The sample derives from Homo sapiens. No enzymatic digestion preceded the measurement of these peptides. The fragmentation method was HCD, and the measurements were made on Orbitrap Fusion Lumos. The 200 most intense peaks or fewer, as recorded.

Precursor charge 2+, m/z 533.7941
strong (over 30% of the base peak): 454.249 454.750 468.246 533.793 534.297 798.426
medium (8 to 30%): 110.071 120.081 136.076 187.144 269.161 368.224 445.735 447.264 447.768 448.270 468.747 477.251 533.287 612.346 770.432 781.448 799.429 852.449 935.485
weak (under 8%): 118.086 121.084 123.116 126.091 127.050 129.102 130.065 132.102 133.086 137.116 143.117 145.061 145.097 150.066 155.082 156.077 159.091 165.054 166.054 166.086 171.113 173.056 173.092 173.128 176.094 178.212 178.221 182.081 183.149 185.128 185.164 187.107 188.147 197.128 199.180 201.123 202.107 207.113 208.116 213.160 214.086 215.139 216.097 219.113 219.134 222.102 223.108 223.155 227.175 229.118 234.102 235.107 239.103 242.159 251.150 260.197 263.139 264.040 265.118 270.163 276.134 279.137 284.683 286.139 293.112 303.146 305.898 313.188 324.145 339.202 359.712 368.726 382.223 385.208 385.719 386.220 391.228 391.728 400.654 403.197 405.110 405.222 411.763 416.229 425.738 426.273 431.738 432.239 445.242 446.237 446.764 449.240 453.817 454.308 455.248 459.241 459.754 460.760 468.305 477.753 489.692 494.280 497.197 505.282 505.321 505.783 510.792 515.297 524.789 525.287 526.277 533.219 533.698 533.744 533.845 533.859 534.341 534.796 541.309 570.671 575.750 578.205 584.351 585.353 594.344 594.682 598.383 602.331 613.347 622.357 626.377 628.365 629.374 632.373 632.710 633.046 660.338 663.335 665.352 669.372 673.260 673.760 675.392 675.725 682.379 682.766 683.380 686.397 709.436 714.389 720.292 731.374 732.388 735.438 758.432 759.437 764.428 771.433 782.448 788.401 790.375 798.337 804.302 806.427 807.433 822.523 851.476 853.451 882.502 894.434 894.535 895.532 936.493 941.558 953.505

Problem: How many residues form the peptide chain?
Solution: Its length is 9 residues.

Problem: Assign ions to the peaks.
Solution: 132.102 -> y1; 269.161 -> y2; 526.277 -> y4; 682.379 -> y5; 781.448 -> y6; 391.228 -> y6²⁺; 894.535 -> y7; 447.768 -> y7²⁺; 505.282 -> y8²⁺; 173.056 -> b2; 286.139 -> b3; 385.208 -> b4; 541.309 -> b5; 612.346 -> b6; 798.426 -> b7; 935.485 -> b8; 468.246 -> b8²⁺; 251.150 -> y2-H2O; 665.352 -> y5-NH3; 459.241 -> b8-H2O²⁺; 145.061 -> a2; 584.351 -> a6; 770.432 -> a7; 524.789 -> prec-H2O²⁺; 533.793 -> prec²⁺; 110.071 -> Imm-H; 159.091 -> Imm-W; 270.163 -> y2 M+1; 391.728 -> y6²⁺ M+1; 448.270 -> y7²⁺ M+1; 468.747 -> b8²⁺ M+1; 505.783 -> y8²⁺ M+1; 525.287 -> prec-H2O²⁺ M+1; 534.297 -> prec²⁺ M+1; 534.796 -> prec²⁺ M+2; 585.353 -> a6 M+1; 613.347 -> b6 M+1; 683.380 -> y5 M+1; 771.433 -> a7 M+1; 782.448 -> y6 M+1; 799.429 -> b7 M+1; 895.532 -> y7 M+1; 936.493 -> b8 M+1

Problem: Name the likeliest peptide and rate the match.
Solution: GDLVRAWHL [very strong]

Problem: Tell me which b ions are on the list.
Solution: b2, b3, b4, b5, b6, b7 and b8.

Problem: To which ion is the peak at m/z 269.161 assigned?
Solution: The peak at m/z 269.161 is y2: the last 2 residues (HL), charge 1+.

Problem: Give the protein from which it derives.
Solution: NADPH oxidase activator 1 (NOXA1, Q86UR1), residues 5 to 13.